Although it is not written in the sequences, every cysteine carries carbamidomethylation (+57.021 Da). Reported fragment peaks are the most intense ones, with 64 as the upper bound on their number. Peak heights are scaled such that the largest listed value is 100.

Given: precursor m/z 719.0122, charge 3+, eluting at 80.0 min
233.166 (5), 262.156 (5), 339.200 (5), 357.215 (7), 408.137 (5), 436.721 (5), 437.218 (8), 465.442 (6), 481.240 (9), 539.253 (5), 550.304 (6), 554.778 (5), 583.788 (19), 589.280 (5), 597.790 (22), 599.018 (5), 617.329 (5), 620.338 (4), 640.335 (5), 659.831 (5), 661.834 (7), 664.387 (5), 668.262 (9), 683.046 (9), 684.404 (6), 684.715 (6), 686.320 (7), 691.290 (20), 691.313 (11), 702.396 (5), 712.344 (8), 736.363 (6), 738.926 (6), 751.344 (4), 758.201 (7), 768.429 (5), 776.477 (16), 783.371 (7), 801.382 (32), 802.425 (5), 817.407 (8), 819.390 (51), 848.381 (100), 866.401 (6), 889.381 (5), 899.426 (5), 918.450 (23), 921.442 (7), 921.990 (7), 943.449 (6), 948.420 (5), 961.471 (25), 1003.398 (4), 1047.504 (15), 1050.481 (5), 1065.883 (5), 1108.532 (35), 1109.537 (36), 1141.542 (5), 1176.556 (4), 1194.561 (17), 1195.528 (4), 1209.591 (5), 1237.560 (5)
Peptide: EKVPYDSVEFIYEDFFK (prob. 0.99)
Modified residues: none
Molecular formula: C104H143N19O31
Mass error: -2.3 ppm
Share of listed intensity explained: 63%
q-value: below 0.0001
Protein match: RagB/SusD domain protein (Fjoh_2044, A5FI96)
Position in protein: 166-182
Organism: Flavobacterium johnsoniae
Observed mass: 2154.015 Da
Order not fixed by the main ion series: E1-V3, P4-Y5, Y12-K17
Fragment ions:
y6	848.38
b7	819.39
y8 13C	1109.54
y8	1108.53
b7-H2O	801.38
y7	961.47
b8	918.45
b10++	597.79
PYDSVE internal	691.29
b10	1194.56
b9	1047.50
y7++	481.24
y11++	712.34
b3	357.22
y7-H2O	943.45
y9	1237.56
b3-H2O	339.20
y10-H2O++	659.83
b5	617.33
y4-NH3	539.25
b10-NH3++	589.28
y8++	554.78
b10-H2O	1176.56

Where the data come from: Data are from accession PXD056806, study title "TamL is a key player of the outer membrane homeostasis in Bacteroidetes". The sample is from Flavobacterium johnsoniae. Sample details: medium: CYE medium. enzyme=trypsin. Data were collected on timsTOF Pro.